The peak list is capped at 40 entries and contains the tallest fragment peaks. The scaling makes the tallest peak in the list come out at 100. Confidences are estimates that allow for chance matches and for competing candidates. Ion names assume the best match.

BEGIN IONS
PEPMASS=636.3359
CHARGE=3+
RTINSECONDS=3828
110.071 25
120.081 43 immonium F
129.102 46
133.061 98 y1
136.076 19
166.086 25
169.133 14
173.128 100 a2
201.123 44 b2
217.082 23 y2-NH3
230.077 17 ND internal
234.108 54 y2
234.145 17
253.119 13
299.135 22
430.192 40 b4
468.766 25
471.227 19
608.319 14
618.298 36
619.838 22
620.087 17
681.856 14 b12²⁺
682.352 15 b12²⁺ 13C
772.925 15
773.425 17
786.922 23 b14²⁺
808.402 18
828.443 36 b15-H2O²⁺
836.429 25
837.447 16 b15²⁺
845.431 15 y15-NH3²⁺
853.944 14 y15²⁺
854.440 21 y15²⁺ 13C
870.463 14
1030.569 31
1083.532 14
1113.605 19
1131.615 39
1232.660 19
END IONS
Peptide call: SLNDITAKERFSPLTTN
Chance of being right: 90%
Modified residues: none | Calculated mass: 1905.9796 Da | Mass error: +3.3 ppm | Explained intensity: 52% | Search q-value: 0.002 | Protein match: ATP synthase peripheral stalk subunit OSCP, mitochondrial (ATP5PO, P48047) | Protein positions: 91-107 | Taxon: Homo sapiens | Observed mass: 1905.986 Da

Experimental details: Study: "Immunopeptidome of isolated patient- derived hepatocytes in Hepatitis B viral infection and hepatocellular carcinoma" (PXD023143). Taxonomy: Homo sapiens. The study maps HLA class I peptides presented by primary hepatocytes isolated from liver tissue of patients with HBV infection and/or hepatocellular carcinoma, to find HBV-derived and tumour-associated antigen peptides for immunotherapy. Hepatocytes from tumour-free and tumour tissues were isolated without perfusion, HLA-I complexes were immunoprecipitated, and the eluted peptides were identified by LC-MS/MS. Experimental condition: extract: HLA-I bound peptides (immunoprecipitation). Protease: none. Fragmentation by HCD; spectra measured on Orbitrap Fusion Lumos.